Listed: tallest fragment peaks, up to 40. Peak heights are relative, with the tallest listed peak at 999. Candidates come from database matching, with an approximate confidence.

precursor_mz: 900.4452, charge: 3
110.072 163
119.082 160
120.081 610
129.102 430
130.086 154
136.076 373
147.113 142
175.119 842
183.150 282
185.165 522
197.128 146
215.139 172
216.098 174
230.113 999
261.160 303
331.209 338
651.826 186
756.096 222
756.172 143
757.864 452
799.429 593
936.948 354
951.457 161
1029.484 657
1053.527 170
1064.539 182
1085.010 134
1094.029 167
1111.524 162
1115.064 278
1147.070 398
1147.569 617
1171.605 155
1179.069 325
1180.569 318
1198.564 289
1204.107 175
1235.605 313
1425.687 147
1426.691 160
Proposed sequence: TQLTSMLM[+15.9949]M[+15.9949]NLESRPVIFEDVGR [long shot]; TQLTSM[+15.9949]LM[+15.9949]MNLESRPVIFEDVGR [long shot]; TQLTSM[+15.9949]LMM[+15.9949]NLESRPVIFEDVGR [long shot]
The fragments leave the site open.
Precursor neutral mass: 2698.314 Da
Peaks accounted for for the leading candidate:
110.072 163 [unknown]
119.082 160 [unknown]
120.081 610 [F immonium]
129.102 430 [unknown]
130.086 154 [unknown]
136.076 373 [unknown]
147.113 142 [unknown]
175.119 842 [y1]
183.150 282 [unknown]
185.165 522 [unknown]
197.128 146 [unknown]
215.139 172 [unknown]
216.098 174 [unknown]
230.113 999 [b2]
261.160 303 [unknown]
331.209 338 [y3]
651.826 186 [unknown]
756.096 222 [unknown]
756.172 143 [unknown]
757.864 452 [unknown]
799.429 593 [unknown]
936.948 354 [unknown]
951.457 161 [unknown]
1029.484 657 [unknown]
1053.527 170 [unknown]
1064.539 182 [unknown]
1085.010 134 [unknown]
1094.029 167 [unknown]
1111.524 162 [unknown]
1115.064 278 [unknown]
1147.070 398 [y20-CH4SO²⁺]
1147.569 617 [y20-CH4SO²⁺ 13C]
1171.605 155 [unknown]
1179.069 325 [y20²⁺]
1180.569 318 [unknown]
1198.564 289 [unknown]
1204.107 175 [unknown]
1235.605 313 [y21²⁺]
1425.687 147 [unknown]
1426.691 160 [unknown]

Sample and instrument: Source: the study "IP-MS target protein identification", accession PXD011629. Digest: trypsin. Fragmentation type: HCD.